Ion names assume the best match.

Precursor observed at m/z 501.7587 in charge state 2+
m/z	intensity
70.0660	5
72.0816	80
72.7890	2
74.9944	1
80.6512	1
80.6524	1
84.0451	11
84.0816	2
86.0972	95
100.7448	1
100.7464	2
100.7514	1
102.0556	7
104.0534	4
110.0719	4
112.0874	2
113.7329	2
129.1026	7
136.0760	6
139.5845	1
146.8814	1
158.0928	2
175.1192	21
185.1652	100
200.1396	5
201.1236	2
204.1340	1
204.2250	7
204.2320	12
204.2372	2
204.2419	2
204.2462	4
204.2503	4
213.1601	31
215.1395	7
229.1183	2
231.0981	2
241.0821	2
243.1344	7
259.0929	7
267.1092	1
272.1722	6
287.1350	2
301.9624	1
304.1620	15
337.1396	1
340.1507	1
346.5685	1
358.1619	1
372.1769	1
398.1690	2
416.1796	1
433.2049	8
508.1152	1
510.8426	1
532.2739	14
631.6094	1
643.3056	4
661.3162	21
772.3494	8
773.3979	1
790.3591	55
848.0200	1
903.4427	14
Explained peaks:
- 175.1192: y1 +R
- 304.1620: y2 +E
- 433.2049: y3 +E
- 532.2739: y4 +V
- 661.3162: y5 +E
- 790.3591: y6 +E
- 903.4427: y7 +L
- 213.1601: b2 +VL
- 158.0928: y1-NH3
- 287.1350: y2-NH3
- 416.1796: y3-NH3
- 643.3056: y5-H2O
- 772.3494: y6-H2O
- 185.1652: a2
- 201.1236: int. EV-CO
- 215.1395: int. LE-CO
- 229.1183: int. EV
- 231.0981: int. EE-CO
- 241.0821: int. EE-H2O
- 243.1344: int. LE
- 259.0929: int. EE
- 340.1507: int. EEV-H2O
- 358.1619: int. EEV
- 372.1769: int. LEE
- 72.0816: imm. V
- 84.0451: imm. E-H2O
- 86.0972: imm. L/I
- 102.0556: imm. E
- 112.0874: imm. R-NH3
Top candidate: VLEEVEER
Certainty: firm, 99%
Modified residues: none
Precursor error: -0.1 ppm
Bonds covered: 7 of 7
Order not shown by the fragments: none

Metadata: Digested with trypsin. Spectra from Q Exactive.